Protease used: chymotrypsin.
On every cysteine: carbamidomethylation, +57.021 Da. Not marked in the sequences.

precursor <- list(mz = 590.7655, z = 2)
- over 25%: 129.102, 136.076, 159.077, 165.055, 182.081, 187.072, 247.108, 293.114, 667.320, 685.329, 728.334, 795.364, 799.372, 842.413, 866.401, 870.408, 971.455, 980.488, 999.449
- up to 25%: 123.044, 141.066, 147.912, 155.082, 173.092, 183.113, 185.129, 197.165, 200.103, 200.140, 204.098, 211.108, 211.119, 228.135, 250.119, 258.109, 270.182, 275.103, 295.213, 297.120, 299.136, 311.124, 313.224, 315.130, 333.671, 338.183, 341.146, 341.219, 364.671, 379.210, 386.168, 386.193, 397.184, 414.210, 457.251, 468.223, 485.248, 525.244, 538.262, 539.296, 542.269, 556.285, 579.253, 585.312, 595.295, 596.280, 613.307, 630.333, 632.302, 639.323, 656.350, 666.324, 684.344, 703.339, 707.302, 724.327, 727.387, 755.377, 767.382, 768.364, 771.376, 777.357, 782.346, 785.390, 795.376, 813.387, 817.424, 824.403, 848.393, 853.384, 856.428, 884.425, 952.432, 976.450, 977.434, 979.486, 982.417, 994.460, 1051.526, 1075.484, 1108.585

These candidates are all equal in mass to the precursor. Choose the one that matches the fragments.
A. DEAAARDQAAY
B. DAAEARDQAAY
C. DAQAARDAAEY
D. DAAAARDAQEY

C. Looking at matched b and y ions, we get 2 for A, 5 for B, 15 for C and 8 for D.

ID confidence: 0.99
What each peak is: Imm-Y = 136.076, a2 = 159.077, y1 = 182.081, b2 = 187.072, int AQ = 200.103, int DAA = 258.109, y2-H2O = 293.114, b3-H2O = 297.120, y2 = 311.124, b3 = 315.130, b7^2+ = 364.671, b4 = 386.168, int AARD = 414.210, a6 = 585.312, b6-H2O = 595.295, b6-NH3 = 596.280, b6 = 613.307, y6-NH3 = 707.302, y6 = 724.327, b7 = 728.334, a8 = 771.376, y7-H2O = 777.357, b8-NH3 = 782.346, y7 = 795.364, b8 = 799.372, a9 = 842.413, y8-H2O = 848.393, b9-NH3 = 853.384, y8 = 866.401, b9 = 870.408, a10 = 971.455, y9-H2O = 976.450, y9-NH3 = 977.434, b10-NH3 = 982.417, y9 = 994.460, b10 = 999.449